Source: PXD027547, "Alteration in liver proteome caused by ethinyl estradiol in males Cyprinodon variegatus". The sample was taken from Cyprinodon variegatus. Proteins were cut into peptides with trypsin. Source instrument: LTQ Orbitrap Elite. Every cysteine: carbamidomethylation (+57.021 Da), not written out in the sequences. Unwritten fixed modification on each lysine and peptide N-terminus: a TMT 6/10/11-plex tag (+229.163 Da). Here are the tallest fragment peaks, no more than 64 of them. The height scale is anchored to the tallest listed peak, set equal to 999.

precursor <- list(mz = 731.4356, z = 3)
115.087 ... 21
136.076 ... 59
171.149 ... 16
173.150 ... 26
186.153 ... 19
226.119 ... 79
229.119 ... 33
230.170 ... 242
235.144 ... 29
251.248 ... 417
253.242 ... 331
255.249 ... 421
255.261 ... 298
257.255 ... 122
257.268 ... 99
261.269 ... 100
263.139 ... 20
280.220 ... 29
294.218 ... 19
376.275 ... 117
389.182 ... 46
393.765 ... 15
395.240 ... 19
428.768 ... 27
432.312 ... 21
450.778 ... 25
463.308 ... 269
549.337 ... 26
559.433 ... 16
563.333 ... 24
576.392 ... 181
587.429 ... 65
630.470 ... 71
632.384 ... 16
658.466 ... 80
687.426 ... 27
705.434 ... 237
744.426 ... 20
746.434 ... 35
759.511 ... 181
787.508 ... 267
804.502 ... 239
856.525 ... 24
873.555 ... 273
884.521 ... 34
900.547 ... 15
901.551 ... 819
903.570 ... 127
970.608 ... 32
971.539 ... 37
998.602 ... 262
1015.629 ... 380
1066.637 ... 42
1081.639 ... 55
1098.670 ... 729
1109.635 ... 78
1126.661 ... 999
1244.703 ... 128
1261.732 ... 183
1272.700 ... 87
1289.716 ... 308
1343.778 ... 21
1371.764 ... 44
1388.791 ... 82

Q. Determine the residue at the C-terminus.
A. The residue is lysine (K).

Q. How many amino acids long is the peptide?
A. Residue count: 13.

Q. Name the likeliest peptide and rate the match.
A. KAENPQYVVELSK
Estimated confidence: 99%
Alternatives: nothing close

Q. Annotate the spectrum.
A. 136.076 [Imm-Y], 226.119 [internal PQ], 229.119 [internal VE], 230.170 [tag ion], 235.144 [internal YV-28], 263.139 [internal YV], 294.218 [b(1)(2+)], 376.275 [y(1)], 389.182 [internal PQY], 463.308 [y(2)], 559.433 [a(1)], 576.392 [y(3)], 587.429 [b(1)], 630.470 [a(2)], 658.466 [b(2)], 687.426 [y(4)-18], 705.434 [y(4)], 759.511 [a(3)], 787.508 [b(3)], 804.502 [y(5)], 873.555 [a(4)], 884.521 [b(4)-17], 901.551 [b(4)], 903.570 [y(6)], 970.608 [a(5)], 998.602 [b(5)], 1066.637 [y(7)], 1098.670 [a(6)], 1109.635 [b(6)-17], 1126.661 [b(6)], 1261.732 [a(7)], 1272.700 [b(7)-17], 1289.716 [b(7)], 1371.764 [b(8)-17], 1388.791 [b(8)]

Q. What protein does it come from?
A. Alpha glucosidase 2 (A0A3Q2D1K1), residues 240 to 252.

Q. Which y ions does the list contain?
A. y1, y2, y3, y4, y5, y6 and y7.

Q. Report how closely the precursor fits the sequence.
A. The error is +1.3 ppm relative to the theoretical m/z of 731.4346.